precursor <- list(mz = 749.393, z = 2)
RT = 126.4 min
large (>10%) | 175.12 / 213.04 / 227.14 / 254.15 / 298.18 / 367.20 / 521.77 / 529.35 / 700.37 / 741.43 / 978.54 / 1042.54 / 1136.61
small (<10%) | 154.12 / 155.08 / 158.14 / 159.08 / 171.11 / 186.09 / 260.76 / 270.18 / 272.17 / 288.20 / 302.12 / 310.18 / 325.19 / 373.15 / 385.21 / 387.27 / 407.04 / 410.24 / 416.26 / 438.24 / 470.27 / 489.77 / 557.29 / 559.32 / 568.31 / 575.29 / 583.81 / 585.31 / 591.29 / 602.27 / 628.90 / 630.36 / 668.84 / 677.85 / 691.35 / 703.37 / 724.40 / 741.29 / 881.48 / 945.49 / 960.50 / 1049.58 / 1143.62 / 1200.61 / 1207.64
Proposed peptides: {"[+42.0106]-ALASAPGM[+15.9949]PDLQLR": "confident"}
Mods: acetylation on the N-terminus and oxidation on M8
Chemical formula: C64H108N18O21S
Monoisotopic mass: 1496.7657 Da
Intensity explained: 74%
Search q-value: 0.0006
Source protein: Protein FAM184A/B N-terminal domain-containing protein (CHLRE_12g502700v5, A0A2K3D349)
Protein positions: 2-15
Precursor neutral mass: 1496.771 Da
Peaks accounted for:
y9-64: 978.54
y9: 1042.54
b2: 227.14
b4-18: 367.20
y6: 741.43
b3: 298.18
y9^2: 521.77
y4: 529.35
y11-64: 1136.61
y1: 175.12
internal PGM[+15.9949]: 302.12
b5-18: 438.24
y11: 1200.61
y10-64: 1049.58
y8: 945.49
y9-64^2: 489.77
b4: 385.21
y12-64: 1207.64
y2: 288.20
internal PG: 155.08
y3: 416.26
a3: 270.18
y10^2: 557.29
y6-17: 724.40
internal APGM[+15.9949]: 373.15
internal AS: 159.08

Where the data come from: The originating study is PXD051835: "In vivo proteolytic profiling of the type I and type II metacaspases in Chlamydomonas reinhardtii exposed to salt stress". This one is from Chlamydomonas reinhardtii. Protease used: trypsin. Acquisition was done on Q Exactive HF.